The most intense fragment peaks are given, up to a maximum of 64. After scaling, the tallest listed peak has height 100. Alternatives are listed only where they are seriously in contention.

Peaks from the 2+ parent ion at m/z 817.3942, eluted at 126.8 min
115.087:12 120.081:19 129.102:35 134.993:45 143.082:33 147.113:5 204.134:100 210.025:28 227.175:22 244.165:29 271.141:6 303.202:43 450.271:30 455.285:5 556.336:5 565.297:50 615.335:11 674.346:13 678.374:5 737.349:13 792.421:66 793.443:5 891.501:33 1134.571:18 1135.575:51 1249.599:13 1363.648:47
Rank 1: AAQNDDQVNIDFVGK
ID confidence: 99%
Molecular formula: C69H108N20O26
Monoisotopic mass: 1632.7744 Da
Mass error: -0.3 ppm
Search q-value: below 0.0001
Species: Pseudomonas putida
Observed mass: 1632.774 Da
Residues the ladder does not order: D6-Q7
Fragment annotation: 115.087 is a2, 120.081 is immonium F, 129.102 is y1-H2O, 143.082 is b2, 147.113 is y1, 204.134 is y2, 271.141 is b3, 303.202 is y3, 450.271 is y4, 565.297 is y5, 678.374 is y6, 737.349 is y13-H2O(2+), 792.421 is y7, 891.501 is y8, 1134.571 is y10, 1249.599 is y11, 1363.648 is y12

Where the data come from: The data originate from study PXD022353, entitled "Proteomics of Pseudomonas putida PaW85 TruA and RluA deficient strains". Sample origin: Pseudomonas putida KT2440. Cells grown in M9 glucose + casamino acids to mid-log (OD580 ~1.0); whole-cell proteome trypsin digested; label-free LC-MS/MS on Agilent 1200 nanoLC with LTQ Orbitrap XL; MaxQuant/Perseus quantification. Recorded for this sample: strain: PaW85 (KT2440 isogenic); material: whole cells; genotype: wild type; medium: M9 glucose + casamino acids; time: mid-log phase. Peptides were produced with trypsin as the protease. MS instrument: LTQ Orbitrap XL.